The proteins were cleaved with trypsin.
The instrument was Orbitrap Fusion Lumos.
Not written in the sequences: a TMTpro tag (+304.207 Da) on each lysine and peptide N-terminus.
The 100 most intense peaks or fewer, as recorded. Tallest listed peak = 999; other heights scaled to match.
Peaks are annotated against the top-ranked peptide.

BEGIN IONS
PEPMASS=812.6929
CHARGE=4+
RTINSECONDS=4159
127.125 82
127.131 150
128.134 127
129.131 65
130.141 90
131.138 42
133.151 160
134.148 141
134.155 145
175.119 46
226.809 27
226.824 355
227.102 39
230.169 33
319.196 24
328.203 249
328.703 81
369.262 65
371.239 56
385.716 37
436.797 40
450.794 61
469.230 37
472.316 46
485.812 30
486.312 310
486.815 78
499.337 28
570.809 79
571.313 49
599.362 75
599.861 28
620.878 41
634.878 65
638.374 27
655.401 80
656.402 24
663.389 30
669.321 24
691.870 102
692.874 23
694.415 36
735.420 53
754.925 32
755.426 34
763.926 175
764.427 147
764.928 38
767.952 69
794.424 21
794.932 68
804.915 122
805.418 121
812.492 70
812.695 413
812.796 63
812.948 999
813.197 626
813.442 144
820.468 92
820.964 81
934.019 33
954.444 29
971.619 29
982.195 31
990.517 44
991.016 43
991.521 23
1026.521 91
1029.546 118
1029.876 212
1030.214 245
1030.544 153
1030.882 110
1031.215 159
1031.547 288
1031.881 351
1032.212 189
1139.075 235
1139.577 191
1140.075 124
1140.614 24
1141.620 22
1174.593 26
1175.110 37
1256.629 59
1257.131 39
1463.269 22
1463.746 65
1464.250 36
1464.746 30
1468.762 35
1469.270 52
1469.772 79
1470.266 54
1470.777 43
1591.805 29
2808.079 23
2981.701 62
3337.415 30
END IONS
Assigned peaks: 175.119 [y1], 371.239 [y3], 655.401 [y5], 328.203 [y5++], 385.716 [y6++], 1140.614 [y10], 570.809 [y10++], 691.870 [y12++], 804.915 [y14++], 990.517 [y19++], 1139.075 [y22++], 1174.593 [y23++], 369.262 [b1++], 450.794 [b2++], 971.619 [b3], 486.312 [b3++], 599.362 [b5++], 634.878 [b6++], 663.389 [b7++], 735.420 [b9++], 763.926 [b10++], 820.468 [b11++], 638.374 [y5-NH3], 1591.805 [y14-NH3], 754.925 [b10-H2O++], 812.695 [precursor++++], 227.102 [int PE], 469.230 [int PEIE], 127.125 [tag reporter], 127.131 [tag reporter], 128.134 [tag reporter], 129.131 [tag reporter], 130.141 [tag reporter], 131.138 [tag reporter], 133.151 [tag reporter], 134.148 [tag reporter], 134.155 [tag reporter], 328.703 [y5++ M+1], 486.815 [b3++ M+1], 571.313 [y10++ M+1], 599.861 [b5++ M+1], 656.402 [y5 M+1], 755.426 [b10-H2O++ M+1], 764.427 [b10++ M+1], 764.928 [b10++ M+2], 805.418 [y14++ M+1], 812.948 [precursor++++ M+1], 813.197 [precursor++++ M+2], 813.442 [precursor++++ M+3], 820.964 [b11++ M+1], 991.016 [y19++ M+1], 991.521 [y19++ M+2], 1139.577 [y22++ M+1], 1140.075 [y22++ M+2], 1141.620 [y10 M+1]
Best match: KYAPEAGGSGIPEIEGALEDQRPVR (prob. 0.99)
Chemical formula: C130[13C]14H233N35[15N]4O45 | Calculated monoisotopic mass: 3246.7494 Da | Mass error: -2.1 ppm | Explained intensity: 64% | Bond coverage: 15 of 24 | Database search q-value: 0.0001 | Measured neutral mass: 3246.742 Da | Order not fixed by the main ion series: P4-E5, G8-S9, P12-E13, I14-E15, G16-E19, Q21-R22, P23-V24